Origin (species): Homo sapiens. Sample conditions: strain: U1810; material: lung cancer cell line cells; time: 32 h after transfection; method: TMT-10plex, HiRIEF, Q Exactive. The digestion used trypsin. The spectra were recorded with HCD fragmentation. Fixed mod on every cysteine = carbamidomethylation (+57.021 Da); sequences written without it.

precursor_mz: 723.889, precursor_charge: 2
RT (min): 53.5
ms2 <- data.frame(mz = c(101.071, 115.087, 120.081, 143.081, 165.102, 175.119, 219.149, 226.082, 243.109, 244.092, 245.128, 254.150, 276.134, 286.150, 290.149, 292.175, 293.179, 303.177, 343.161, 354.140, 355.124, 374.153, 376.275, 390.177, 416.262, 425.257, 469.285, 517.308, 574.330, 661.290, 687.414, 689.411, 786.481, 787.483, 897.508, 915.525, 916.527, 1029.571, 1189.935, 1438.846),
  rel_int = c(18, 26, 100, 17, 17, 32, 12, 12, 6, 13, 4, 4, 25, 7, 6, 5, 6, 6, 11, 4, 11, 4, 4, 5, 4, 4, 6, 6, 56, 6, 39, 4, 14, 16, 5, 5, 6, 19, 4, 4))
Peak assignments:
101.071  imm(Q)
115.087  a1
120.081  imm(F)
143.081  b1
175.119  y1
226.082  NE-H2O internal
243.109  QN internal
244.092  NE internal
276.134  FQ internal
286.150  y2-NH3
290.149  b2
303.177  y2
343.161  NEV internal
390.177  FQN internal
416.262  y3
517.308  y4
574.330  y5
661.290  b5
687.414  y6
786.481  y7
897.508  y8-H2O
915.525  y8
916.527  y8 isotope
1029.571  y9
Proposed peptide: [+43.0058]-VFQNEVLGTLQR (almost certain)
Intensity explained: 80% | Protein: Translation initiation factor eIF2B subunit epsilon (EIF2B5, Q13144) | Location: 552-563 | Stretches of unproven order: none